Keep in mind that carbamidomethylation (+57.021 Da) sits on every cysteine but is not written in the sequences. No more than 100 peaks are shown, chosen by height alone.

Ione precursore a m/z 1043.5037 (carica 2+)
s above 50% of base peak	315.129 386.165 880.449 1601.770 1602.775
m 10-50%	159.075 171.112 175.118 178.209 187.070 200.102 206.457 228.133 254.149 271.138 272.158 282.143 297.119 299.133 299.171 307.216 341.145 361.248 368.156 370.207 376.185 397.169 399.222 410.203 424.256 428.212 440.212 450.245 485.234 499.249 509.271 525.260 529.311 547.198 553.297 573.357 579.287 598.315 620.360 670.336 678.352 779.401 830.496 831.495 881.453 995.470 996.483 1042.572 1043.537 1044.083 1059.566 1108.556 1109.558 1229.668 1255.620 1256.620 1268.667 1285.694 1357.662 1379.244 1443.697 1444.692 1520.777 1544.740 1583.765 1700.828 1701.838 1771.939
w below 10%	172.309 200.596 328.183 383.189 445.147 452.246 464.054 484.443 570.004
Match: DAQAVGTSTFLDTTVEFQR
Confidence: 99%
Modifications: none; Chemical formula: C90H140N24O33; Monoisotopic mass: 2085.0015 Da; Explained intensity: 58%; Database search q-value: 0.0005; Protein: Uncharacterized protein (Fjoh_0984, A5FL98); Species: Flavobacterium johnsoniae; Precursor neutral mass: 2084.993 Da; Cleavage: one end was not made by the enzyme
Explained peaks: 159.075 -> a2, 171.112 -> int AV, 175.118 -> y1, 187.070 -> b2, 200.102 -> int AQ, 228.133 -> int AVG, 271.138 -> int AQA, 297.119 -> b3-H2O, 299.171 -> int QAV, 315.129 -> b3, 368.156 -> b4-H2O, 370.207 -> int AQAV, 376.185 -> int FLD, 386.165 -> b4, 450.245 -> y3, 485.234 -> b5, 579.287 -> y4, 670.336 -> y11-NH3(2+), 678.352 -> y5, 779.401 -> y6, 880.449 -> y7, 881.453 -> y7 isotope, 995.470 -> y8, 1108.556 -> y9, 1109.558 -> y9 isotope, 1255.620 -> y10, 1256.620 -> y10 isotope, 1443.697 -> y12, 1444.692 -> y12 isotope, 1544.740 -> y13, 1583.765 -> y14-H2O, 1601.770 -> y14, 1602.775 -> y14 isotope, 1700.828 -> y15, 1701.838 -> y15 isotope

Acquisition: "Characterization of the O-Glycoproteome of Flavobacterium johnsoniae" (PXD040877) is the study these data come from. Organism: Flavobacterium johnsoniae UW101. Digested with trypsin. Data acquired on Orbitrap Fusion Lumos.